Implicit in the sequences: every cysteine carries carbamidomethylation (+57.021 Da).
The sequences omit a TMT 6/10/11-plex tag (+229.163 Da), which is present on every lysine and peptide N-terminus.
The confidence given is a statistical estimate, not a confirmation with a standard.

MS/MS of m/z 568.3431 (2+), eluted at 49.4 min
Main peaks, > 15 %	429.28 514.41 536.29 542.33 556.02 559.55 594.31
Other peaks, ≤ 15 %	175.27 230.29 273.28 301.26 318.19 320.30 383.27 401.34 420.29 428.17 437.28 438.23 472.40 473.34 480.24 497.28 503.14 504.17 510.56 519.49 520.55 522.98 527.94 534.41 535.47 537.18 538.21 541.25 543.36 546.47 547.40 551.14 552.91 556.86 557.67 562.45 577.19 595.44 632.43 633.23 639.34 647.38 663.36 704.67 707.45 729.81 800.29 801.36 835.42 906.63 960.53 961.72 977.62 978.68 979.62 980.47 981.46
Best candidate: AQIPPPQR
Match confidence: confident
PTMs: only the fixed ones; Error: +0.4 ppm; Matched intensity: 46%; Cleavages seen: 5 of 7; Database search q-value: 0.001; Protein match: Jupiter microtubule associated homolog 1b (PAPYR_2852, A0ABQ8UPA5); Location: 55-62; Neutral mass: 1134.672 Da
Assignments: y1 (175.27), a1 (273.28), b1 (301.26), y3-NH3 (383.27), a2 (401.34), b2 (429.28), y4-NH3 (480.24), y4 (497.28), a3 (514.41), b3 (542.33), b3 iso1 (543.36), precursor-H2O++ (559.55), y5 (594.31), y5 iso1 (595.44), b4 (639.34), y6 (707.45), y7 (835.42), b7 (961.72)

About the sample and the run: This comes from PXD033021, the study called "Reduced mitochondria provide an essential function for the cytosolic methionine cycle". The sample was prepared from Paratrimastix pyriformis. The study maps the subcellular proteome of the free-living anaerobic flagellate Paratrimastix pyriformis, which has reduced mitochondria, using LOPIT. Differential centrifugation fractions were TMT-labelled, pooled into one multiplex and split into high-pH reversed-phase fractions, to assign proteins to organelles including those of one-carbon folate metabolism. Sample conditions: material: cells; tmt channels: differential centrifugation subcellular fractions (LOPIT). Proteins were digested with trypsin. Instrument: Orbitrap Fusion (fragmentation by CID). The fragment scans are low resolution (about ±0.5 m/z).